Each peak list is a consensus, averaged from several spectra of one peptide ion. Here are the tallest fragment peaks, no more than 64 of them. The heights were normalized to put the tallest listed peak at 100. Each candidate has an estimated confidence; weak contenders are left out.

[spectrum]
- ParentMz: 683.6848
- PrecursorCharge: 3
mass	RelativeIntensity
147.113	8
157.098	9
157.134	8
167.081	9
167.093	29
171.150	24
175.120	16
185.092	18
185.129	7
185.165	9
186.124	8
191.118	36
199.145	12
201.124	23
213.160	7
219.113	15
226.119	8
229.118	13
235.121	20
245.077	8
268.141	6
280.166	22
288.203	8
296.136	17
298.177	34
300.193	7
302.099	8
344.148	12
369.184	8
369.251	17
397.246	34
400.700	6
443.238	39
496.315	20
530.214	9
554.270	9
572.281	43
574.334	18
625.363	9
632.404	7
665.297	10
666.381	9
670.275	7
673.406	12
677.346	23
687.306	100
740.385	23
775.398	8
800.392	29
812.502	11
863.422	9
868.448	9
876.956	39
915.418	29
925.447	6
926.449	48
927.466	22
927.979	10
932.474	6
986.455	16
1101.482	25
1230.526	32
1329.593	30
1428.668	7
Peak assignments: y1 175.120, y5 574.334, y6 673.406, y15(2+) 868.448, b2 199.145, a2 171.150
Top candidate: VVDGKPQFQ(+0.98)DNFVTLANR
Confidence: 45%
Close rivals: VVDGKPQ(+0.98)FQDNFVTLANR (confidence 35%); VVDGKPQFQDN(+0.98)FVTLANR (confidence 10%)
Source protein: Phosphoethanolamine transferase OpgE (opgE, P75785)
Organism: Escherichia coli

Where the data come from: The origin of the sample is Escherichia coli. Fragmentation: HCD.